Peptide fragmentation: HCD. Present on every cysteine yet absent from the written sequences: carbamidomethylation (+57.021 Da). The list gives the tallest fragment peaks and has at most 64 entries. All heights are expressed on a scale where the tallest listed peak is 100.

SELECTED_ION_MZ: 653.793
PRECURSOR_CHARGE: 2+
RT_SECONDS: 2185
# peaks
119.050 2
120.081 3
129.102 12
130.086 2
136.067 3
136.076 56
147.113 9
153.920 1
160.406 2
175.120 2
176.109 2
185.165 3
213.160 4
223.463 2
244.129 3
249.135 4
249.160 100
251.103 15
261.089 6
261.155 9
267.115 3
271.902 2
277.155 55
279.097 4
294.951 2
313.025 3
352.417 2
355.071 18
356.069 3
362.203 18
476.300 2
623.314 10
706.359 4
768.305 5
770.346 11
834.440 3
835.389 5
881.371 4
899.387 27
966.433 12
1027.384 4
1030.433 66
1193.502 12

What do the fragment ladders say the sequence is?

Precursor record: m/z 653.793 | charge 2+ | neutral mass 1305.571 Da.

The y series is read from the C-terminus and starts from water plus a proton (19.018):
y1 147.113: +128.095 = K
y2 261.155: +114.042 = N
y3 362.203: +101.048 = T
y5 623.314: +261.111 = a mass that would fit F + N
y6 770.346: +147.032 = M(+15.99)
y7 899.387: +129.041 = E
y8 1030.433: +131.046 = M
y9 1193.502: +163.069 = Y
Interval from the last y ion to the full peptide (MH+): 113.08 = L/I

What the steps support is LYMEM[+15.9949][gap 261.111]TNK; they leave the rest open. L is written for L/I.

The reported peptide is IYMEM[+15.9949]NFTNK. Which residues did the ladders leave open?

NF weighs 261.111, for the gap of 261.111.
The peptide's calculated mass is 1305.573 Da.

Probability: 99%
Fragment matches:
* 147.113 = y1
* 261.155 = y2
* 362.203 = y3
* 623.314 = y5
* 770.346 = y6
* 899.387 = y7
* 1030.433 = y8
* 1193.502 = y9
* 277.155 = b2
* 129.102 = y1-H2O
* 130.086 = y1-NH3
* 244.129 = y2-NH3
* 835.389 = y7-CH4SO
* 881.371 = y7-H2O
* 966.433 = y8-CH4SO
* 249.160 = a2
* 261.089 = internal ME
* 120.081 = Imm-F
* 136.076 = Imm-Y